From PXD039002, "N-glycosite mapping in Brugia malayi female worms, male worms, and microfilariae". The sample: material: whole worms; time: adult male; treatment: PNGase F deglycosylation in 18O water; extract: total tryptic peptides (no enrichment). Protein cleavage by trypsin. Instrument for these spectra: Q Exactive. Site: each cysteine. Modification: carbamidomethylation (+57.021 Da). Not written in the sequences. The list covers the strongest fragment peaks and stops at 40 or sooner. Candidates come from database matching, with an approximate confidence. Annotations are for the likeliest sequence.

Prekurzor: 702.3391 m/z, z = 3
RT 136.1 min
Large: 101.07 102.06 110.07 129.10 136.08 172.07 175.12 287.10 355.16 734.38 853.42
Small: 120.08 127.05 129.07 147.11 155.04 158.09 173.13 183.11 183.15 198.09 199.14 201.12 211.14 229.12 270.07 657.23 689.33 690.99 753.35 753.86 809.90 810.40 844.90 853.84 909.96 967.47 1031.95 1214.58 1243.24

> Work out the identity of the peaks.
101.07 is Imm-Q | 110.07 is Imm-H | 136.08 is Imm-Y | 155.04 is b2-NH3 | 158.09 is y1-NH3 | 172.07 is b2 | 173.13 is int. IS-CO | 175.12 is y1 | 183.11 is int. IS-H2O | 183.15 is int. PI-CO | 201.12 is int. IS | 211.14 is int. PI | 229.12 is int. DI | 270.07 is b3-NH3 | 287.10 is b3 | 689.33 is y11²⁺ | 734.38 is y6 | 753.35 is y12²⁺ | 753.86 is y12²⁺+i | 809.90 is y13²⁺ | 810.40 is y13²⁺+i | 844.90 is y14-NH3²⁺ | 853.42 is y14²⁺ | 909.96 is y15²⁺ | 967.47 is y16²⁺ | 1214.58 is y10

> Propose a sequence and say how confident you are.
GNDISLQYTNHQPIYADR
P(correct): 0.99

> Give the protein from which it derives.
UNC-52/Perlecan, putative (Bm8494, A0A4E9FES7), residues 823 to 840 (other genes whose proteins hold it: 1).

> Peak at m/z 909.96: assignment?
Identity of m/z 909.96: y15²⁺ - the last 15 residues (ISLQYTNHQPIYADR), charge 2+.

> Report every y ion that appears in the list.
y1, y6, y10, y11, y12, y13, y14, y15 and y16.